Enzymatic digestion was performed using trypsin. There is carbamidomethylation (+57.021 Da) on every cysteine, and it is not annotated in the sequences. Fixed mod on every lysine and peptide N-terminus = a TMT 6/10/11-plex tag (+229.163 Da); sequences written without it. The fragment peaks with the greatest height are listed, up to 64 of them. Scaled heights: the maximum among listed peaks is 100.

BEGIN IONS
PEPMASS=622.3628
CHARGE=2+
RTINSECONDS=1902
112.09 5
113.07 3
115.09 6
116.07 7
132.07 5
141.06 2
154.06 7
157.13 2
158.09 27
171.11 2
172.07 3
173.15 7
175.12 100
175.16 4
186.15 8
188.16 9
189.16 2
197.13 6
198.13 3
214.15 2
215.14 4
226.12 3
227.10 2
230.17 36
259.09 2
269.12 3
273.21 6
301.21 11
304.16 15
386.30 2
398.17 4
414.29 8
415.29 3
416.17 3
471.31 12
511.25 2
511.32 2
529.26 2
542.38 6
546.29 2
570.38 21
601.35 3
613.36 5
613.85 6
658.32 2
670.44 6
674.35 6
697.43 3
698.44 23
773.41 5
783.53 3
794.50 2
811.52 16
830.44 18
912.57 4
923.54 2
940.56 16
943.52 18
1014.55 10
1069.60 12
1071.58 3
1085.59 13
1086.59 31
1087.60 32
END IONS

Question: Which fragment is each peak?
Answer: y_1 = 175.12, intact tag = 230.17, y_1-NH3 = 158.09, b_5 = 698.44, b_4 = 570.38, y_8 = 943.52, y_7 = 830.44, b_7 = 940.56, b_6 = 811.52, y_2 = 304.16, b_8 = 1069.60, b_3 = 471.31, b_1 = 301.21, b_2 = 414.29, a_1 = 273.21, y_5 = 674.35, a_4 = 542.38, precursor-NH3^2 = 613.85, a_5 = 670.44, y_6 = 773.41, precursor-H2O^2 = 613.36, imm R-NH3 = 112.09, a_7 = 912.57, b_7-NH3 = 923.54, y_4-NH3 = 529.26, y_4 = 546.29, int(EE) = 259.09, int(LG) = 171.11, a_2 = 386.30, b_6-NH3 = 794.50

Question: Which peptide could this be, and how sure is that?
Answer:
* ALGVQLEER (0.99)

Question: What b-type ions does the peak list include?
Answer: b1, b2, b3, b4, b5, b6, b7 and b8.

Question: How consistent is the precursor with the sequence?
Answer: The m/z should be 622.3640 in theory, so the error is -2.0 ppm.